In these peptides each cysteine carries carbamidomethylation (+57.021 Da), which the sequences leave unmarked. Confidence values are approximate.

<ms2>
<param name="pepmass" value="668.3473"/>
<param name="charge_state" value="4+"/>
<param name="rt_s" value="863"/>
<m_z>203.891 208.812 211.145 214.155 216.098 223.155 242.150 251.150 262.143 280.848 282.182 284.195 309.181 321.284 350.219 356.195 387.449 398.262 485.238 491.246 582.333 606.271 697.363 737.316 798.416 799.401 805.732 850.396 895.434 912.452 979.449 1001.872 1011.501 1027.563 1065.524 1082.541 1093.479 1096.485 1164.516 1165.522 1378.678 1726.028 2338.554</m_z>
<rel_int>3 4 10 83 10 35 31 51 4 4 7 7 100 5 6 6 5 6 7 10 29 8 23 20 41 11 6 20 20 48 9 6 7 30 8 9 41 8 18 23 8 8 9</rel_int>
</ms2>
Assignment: HLVEYGVHQDVTPIAVNTDGQHLK [strong, 90%]
Mods: none
Monoisotopic mass: 2669.3562 Da
Precursor mass error: +1.5 ppm
Source protein: Cell division protein FtsZ (ftsZ, A0A1Q2RL55)
Residues: 45-68
Precursor neutral mass: 2669.360 Da
Residues whose order the peaks leave open: H1-L2, E4-V7, H8-T12, P13-V16, N17-T18, G20-K24
Assignments: 223.155 is a2 | 251.150 is b2 | 282.182 is int(PIA) | 284.195 is int(IAV) | 350.219 is b3 | 582.333 is y5 | 697.363 is y6 | 798.416 is b7 | 895.434 is y8-17 | 912.452 is y8 | 1065.524 is y10-17 | 1378.678 is b12

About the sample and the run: Sample conditions: organism: Helicobacter pylori. The enzyme used for digestion was trypsin.